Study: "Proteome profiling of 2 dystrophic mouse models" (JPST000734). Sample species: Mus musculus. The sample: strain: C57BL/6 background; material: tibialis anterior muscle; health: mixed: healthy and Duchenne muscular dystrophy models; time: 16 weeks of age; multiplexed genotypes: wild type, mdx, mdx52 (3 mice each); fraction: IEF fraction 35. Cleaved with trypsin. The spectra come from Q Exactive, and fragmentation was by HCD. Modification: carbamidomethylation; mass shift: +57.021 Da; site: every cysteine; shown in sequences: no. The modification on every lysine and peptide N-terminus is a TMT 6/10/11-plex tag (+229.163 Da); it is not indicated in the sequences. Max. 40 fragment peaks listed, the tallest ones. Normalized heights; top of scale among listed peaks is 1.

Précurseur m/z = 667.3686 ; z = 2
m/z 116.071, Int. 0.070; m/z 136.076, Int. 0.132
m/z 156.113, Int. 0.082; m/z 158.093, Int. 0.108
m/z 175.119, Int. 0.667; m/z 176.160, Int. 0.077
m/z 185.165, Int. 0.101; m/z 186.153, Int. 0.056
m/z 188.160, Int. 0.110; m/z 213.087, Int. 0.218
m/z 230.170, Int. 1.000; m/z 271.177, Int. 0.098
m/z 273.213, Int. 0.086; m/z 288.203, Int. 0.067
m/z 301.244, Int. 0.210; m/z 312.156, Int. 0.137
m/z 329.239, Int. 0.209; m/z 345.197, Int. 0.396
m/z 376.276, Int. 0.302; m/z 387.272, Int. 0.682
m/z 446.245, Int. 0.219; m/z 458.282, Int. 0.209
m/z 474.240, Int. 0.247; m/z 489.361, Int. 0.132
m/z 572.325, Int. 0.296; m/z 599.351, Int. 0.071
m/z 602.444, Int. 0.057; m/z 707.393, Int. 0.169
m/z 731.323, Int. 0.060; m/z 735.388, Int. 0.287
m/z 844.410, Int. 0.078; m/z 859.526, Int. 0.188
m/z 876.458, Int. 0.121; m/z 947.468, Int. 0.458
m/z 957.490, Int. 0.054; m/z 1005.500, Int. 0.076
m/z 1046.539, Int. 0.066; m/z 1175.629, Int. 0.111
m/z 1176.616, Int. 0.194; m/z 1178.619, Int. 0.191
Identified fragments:
175.119,y1
288.203,y2
387.272,y3
599.351,y5
876.458,y7
1005.500,y8
329.239,b1
458.282,b2
572.325,b3
735.388,b4
947.468,b6
1046.539,b7
158.093,y1-NH3
271.177,y2-NH3
301.244,a1
707.393,a4
213.087,int. PD
312.156,int. PDV
136.076,imm Y
230.170,whole tag
Leading candidate: VENYPDVIR
Confidence: 99%
Mods: only the fixed ones; Molecular formula: C57[13C]4H97N14[15N]O18; Mass error: -1.1 ppm; Backbone bonds with an ion: 7 of 8; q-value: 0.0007; Protein: Exportin-7 (Xpo7, Q9EPK7); Residues: 349-357; Species: Mus musculus; Precursor neutral mass: 1332.723 Da; Order taken from the database: P5-D6
Looks chimeric with: DEPCLLK/2 at m/z 666.89, with y1 376.276, b2 474.240, y2 489.361, y3 602.444, b4 731.323, b5 844.410, y5 859.526, b6 957.490